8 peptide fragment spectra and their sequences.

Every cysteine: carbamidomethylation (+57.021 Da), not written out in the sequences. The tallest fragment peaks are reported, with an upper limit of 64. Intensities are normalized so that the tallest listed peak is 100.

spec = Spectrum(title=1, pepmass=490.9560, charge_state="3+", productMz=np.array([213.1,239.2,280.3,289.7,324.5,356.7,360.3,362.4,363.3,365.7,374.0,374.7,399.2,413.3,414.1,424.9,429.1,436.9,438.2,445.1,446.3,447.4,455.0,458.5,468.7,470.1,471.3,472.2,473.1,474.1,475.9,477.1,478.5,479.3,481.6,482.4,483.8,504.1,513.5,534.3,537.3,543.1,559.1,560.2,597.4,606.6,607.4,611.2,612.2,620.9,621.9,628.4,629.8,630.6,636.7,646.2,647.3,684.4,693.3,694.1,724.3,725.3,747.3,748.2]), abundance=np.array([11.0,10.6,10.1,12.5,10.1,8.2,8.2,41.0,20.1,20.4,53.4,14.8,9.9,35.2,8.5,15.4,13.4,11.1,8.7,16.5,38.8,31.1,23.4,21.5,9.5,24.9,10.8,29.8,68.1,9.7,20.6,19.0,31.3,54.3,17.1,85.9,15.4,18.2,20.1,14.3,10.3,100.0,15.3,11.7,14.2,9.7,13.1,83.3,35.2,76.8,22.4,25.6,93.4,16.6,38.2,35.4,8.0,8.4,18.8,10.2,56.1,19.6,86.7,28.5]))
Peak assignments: 446.3 y4; 559.1 y5 +L; 646.2 y6 +S; 747.3 y7 +T; 374.0 y7++; 629.8 y12++; 213.1 b2 +LV; 611.2 b6; 724.3 b7 +I; 413.3 b8++ +T; 513.5 b10++ +SL; 612.2 b6 isotope; 647.3 y6 isotope; 725.3 b7 isotope; 748.2 y7 isotope
First choice: LVLGDIITSLNGQK (strong, 90%)
Modifications: none | Calculated monoisotopic mass: 1469.8453 Da | Error: +0.6 ppm | Matched intensity: 36% | Source protein: PDZ domain-containing protein (KP509_23G008400, A0A8T2RZM7) | Protein positions: 441-454

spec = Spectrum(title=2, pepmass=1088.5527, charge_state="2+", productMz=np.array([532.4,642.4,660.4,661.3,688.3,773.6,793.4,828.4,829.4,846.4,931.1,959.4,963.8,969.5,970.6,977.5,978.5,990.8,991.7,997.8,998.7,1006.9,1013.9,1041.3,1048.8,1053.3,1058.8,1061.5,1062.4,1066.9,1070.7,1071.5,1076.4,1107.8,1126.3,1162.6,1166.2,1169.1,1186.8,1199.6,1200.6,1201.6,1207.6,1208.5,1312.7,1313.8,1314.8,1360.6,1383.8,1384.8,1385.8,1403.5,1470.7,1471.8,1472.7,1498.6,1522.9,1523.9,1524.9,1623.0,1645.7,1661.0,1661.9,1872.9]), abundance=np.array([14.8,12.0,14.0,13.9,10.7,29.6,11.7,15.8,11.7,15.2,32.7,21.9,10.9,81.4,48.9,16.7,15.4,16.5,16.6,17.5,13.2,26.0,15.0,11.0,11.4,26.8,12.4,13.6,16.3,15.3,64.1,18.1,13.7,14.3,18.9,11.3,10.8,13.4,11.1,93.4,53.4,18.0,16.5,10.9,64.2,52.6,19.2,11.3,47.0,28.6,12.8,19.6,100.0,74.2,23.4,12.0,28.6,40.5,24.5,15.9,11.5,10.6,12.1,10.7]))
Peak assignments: 532.4 y5; 660.4 y6 +Q; 773.6 y7 +L; 969.5 y9 +PV; 1199.6 y11 +DD; 1312.7 y12 +L; 1383.8 y13 +A; 1470.7 y14 +S; 931.1 y18++; 793.4 b7; 977.5 b9 +AL; 1207.6 b11 +DD; 1403.5 b13 +PV; 642.4 y6-H2O; 688.3 b6-H2O; 846.4 b8-H2O; 959.4 b9-H2O; 1498.6 b14-H2O; 970.6 y9 isotope; 1200.6 y11 isotope; 1208.5 b11 isotope; 1313.8 y12 isotope; 1384.8 y13 isotope; 1471.8 y14 isotope
First choice: EWFGSVSALDDPVLQNIASK (very strong, 99%)
Modifications: none | Calculated monoisotopic mass: 2175.0848 Da | Error: +2.8 ppm | Matched intensity: 56% | Source protein: NADP-dependent oxidoreductase domain-containing protein (KP509_06G069100, A0A8T2UPT4) | Protein positions: 222-241

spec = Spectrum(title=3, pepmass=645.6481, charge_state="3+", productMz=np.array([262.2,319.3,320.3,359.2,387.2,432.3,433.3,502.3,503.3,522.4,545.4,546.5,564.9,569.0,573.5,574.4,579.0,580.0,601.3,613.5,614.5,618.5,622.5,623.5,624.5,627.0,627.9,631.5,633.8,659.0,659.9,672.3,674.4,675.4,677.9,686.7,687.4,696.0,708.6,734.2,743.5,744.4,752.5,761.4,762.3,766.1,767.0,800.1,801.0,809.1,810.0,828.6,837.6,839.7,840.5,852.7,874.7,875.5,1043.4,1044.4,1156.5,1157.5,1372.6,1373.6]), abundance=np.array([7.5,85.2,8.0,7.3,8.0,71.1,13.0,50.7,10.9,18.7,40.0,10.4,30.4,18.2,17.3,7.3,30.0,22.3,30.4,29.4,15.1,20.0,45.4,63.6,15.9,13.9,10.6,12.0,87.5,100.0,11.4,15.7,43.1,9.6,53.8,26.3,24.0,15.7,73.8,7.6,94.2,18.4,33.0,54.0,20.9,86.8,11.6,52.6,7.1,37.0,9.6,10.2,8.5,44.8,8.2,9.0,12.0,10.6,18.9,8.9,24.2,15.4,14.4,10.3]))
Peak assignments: 262.2 y2 +SR; 319.3 y3 +G; 432.3 y4 +L; 545.4 y5 +L; 674.4 y6 +E; 761.4 y7 +S; 623.5 y11++; 659.0 y12++ +A; 708.6 y13++ +V; 766.1 y14++ +D; 839.7 y15++ +F; 631.5 b12++; 696.0 b13++ +E; 752.5 b14++ +L; 809.1 b15++ +L; 837.6 b16++ +G; 387.2 b4-H2O; 601.3 b6-H2O; 672.3 b7-H2O; 522.4 b10-H2O++; 1156.5 b11-H2O; 579.0 b11-H2O++; 622.5 b12-H2O++; 1372.6 b13-H2O; 800.1 b15-H2O++; 828.6 b16-H2O++; 502.3 b5-H2O or y9-H2O++; 743.5 b14-H2O++ or y7-H2O; 874.7 y8 or y16++; 433.3 y4 isotope; 546.5 y5 isotope; 675.4 y6 isotope; 762.3 y7 isotope; 1157.5 b11-H2O isotope; 1373.6 b13-H2O isotope
First choice: EGAFDVASHM[Oxidation]LSELLGSR (very strong, 99%)
Modifications: oxidation on M10 | Calculated monoisotopic mass: 1933.9204 Da | Error: +1.1 ppm | Matched intensity: 70% | Source protein: Lipoxygenase (KP509_38G012900, A0A8T2Q1X5) | Protein positions: 90-107

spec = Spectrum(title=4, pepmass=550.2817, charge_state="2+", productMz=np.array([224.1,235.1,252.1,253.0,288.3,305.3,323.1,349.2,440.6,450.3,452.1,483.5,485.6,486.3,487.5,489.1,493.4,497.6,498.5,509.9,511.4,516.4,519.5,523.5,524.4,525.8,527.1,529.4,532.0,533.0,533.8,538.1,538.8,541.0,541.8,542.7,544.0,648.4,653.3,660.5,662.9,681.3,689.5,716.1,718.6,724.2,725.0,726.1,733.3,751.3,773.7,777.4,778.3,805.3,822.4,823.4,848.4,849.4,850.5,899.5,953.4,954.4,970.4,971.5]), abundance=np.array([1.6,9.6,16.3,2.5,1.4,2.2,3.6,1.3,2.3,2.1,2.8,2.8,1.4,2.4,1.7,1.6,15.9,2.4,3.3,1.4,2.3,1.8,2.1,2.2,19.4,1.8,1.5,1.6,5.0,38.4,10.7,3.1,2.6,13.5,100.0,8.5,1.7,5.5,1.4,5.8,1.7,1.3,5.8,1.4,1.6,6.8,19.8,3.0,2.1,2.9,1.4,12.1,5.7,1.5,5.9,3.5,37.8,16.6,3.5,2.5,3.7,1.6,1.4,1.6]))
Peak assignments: 349.2 y3 +AMK; 648.4 y6 +VSL; 777.4 y7 +E; 848.4 y8 +A; 493.4 y9++ +H; 252.1 b2 +NH; 323.1 b3 +A; 452.1 b4 +E; 751.3 b7 +VSL; 822.4 b8 +A; 953.4 b9 +M; 235.1 b2-NH3; 733.3 b7-H2O; 541.0 prec-H2O++; 778.3 y7 isotope; 823.4 b8 isotope; 849.4 y8 isotope; 954.4 b9 isotope
First choice: NHAEVSLAMK (very strong, 99%)
Modifications: none | Calculated monoisotopic mass: 1098.5492 Da | Error: -0.3 ppm | Matched intensity: 35% | Source protein: oligopeptidase A (KP509_12G069900, A0A8T2TK49) | Protein positions: 394-403

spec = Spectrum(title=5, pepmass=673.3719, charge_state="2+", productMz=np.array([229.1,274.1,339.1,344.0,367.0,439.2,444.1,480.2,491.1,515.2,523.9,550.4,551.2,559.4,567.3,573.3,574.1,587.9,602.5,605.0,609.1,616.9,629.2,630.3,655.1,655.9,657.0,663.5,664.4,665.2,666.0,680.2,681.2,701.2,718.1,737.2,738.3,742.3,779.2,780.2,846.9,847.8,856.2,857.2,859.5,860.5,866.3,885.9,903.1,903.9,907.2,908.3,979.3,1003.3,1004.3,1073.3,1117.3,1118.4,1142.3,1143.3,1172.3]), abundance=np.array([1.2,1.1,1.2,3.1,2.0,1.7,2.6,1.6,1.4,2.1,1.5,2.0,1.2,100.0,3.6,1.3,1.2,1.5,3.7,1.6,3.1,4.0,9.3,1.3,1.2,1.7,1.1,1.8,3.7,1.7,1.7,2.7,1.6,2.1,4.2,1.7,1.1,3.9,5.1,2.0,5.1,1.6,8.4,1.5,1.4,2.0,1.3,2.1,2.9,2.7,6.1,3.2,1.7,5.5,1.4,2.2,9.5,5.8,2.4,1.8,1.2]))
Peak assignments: 609.1 y5; 680.2 y6 +A; 779.2 y7 +V; 907.2 y8 +Q; 1117.3 y10 +PL; 559.4 y10++; 616.9 y11++ +D; 567.3 b5; 1142.3 b10; 1003.3 y9-NH3; 664.4 prec-H2O++; 780.2 y7 isotope; 908.3 y8 isotope; 1004.3 y9-NH3 isotope; 1118.4 y10 isotope; 1143.3 b10 isotope
First choice: IDPLQVAELYGK (very strong, 99%)
Modifications: none | Calculated monoisotopic mass: 1344.7289 Da | Error: +0.2 ppm | Matched intensity: 61% | Source protein: chorismate mutase (KP509_21G045300, A0A8T2SBE9) | Protein positions: 298-309

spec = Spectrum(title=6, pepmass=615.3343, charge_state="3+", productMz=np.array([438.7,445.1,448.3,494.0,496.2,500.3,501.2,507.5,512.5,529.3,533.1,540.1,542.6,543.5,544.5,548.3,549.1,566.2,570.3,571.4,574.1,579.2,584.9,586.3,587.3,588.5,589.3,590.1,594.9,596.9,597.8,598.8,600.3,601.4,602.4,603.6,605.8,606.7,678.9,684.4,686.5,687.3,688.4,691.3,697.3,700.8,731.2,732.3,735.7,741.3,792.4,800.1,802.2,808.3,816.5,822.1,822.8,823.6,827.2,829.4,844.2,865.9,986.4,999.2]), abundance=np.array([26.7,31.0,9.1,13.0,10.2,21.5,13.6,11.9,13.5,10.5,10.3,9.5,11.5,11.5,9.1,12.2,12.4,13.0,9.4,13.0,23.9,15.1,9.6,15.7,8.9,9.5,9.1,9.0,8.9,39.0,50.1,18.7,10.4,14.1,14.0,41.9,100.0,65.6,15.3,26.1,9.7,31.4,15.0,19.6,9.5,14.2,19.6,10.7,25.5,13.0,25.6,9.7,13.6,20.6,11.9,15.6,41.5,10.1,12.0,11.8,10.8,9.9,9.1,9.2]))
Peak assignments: 445.1 y4; 574.1 y5 +E; 687.3 y6 +L; 802.2 y7 +D; 808.3 y14++; 865.9 y15++ +D; 579.2 b10++; 688.4 y6 isotope
First choice: IDKLPFLNTDLEVNGR (very strong, 99%)
Modifications: none | Calculated monoisotopic mass: 1842.9840 Da | Error: -1.6 ppm | Matched intensity: 14% | Source protein: NAD(P)H dehydrogenase (quinone) (KP509_09G020500, A0A8T2U5H0) | Protein positions: 75-90

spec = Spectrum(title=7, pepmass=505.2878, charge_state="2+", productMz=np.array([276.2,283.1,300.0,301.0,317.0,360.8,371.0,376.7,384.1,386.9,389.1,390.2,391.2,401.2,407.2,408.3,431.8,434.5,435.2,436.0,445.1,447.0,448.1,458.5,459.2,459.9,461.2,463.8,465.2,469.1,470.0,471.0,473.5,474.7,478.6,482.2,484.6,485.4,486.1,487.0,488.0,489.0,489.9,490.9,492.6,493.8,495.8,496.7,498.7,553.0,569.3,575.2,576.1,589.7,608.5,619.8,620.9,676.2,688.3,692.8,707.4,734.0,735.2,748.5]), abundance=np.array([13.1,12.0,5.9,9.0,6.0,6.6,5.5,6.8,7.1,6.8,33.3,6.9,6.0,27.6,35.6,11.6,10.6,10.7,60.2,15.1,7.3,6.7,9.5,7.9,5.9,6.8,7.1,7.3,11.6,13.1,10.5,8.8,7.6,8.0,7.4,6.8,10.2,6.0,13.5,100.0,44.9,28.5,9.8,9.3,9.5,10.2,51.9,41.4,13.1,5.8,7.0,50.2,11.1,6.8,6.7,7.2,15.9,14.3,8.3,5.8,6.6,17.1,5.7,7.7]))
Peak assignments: 276.2 y2 +TR; 389.1 y3 +L; 575.2 y5 +AD; 688.3 y6 +L; 401.2 y7++ +L; 435.2 b4; 495.8 prec-H2O++; 390.2 y3 isotope; 436.0 b4 isotope; 576.1 y5 isotope
First choice: [Gln->pyro-Glu]-QPLLADLTR (strong, 90%)
Modifications: cyclisation to pyroglutamate on the N-terminus | Calculated monoisotopic mass: 1008.5604 Da | Error: +0.6 ppm | Matched intensity: 29% | Source protein: cysteine desulfurase (KP509_34G038700, A0A8T2QKZ5) | Protein positions: 55-63

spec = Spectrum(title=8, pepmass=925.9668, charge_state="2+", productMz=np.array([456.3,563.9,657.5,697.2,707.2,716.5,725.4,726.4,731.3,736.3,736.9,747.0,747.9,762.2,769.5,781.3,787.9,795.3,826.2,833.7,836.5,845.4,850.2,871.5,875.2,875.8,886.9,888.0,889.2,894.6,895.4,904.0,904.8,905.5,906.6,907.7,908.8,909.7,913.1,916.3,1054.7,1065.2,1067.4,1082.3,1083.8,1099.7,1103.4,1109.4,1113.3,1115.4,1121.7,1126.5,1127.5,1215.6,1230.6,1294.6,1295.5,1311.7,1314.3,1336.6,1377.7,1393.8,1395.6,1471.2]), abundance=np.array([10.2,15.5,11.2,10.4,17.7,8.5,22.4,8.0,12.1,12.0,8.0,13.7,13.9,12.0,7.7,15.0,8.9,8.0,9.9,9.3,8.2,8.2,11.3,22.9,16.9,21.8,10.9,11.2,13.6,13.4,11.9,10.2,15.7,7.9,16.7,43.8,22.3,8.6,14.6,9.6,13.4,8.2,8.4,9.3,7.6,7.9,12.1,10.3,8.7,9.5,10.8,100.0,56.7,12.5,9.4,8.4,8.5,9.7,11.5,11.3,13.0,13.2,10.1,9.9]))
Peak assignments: 716.5 y7; 1126.5 y11; 563.9 y11++; 1336.6 y13 +PI; 1393.8 y14 +G; 826.2 y17++ +AAD; 725.4 b8; 905.5 b10-H2O; 1230.6 b13-H2O; 726.4 b8 isotope; 1127.5 y11 isotope
First choice: VTAADGPIPTPDIANGDAR (strong, 90%)
Modifications: none | Calculated monoisotopic mass: 1849.9170 Da | Error: +1.1 ppm | Matched intensity: 29% | Source protein: Ribonuclease (KP509_26G032900, A0A8T2RM75) | Protein positions: 457-475

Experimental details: The analysed material came from Ceratopteris richardii. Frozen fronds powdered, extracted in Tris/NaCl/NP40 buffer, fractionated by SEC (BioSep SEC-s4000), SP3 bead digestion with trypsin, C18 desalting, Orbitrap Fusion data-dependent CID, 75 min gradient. Proteins were digested with trypsin. Acquired on Orbitrap Fusion. Fragment tolerance: 0.5 m/z.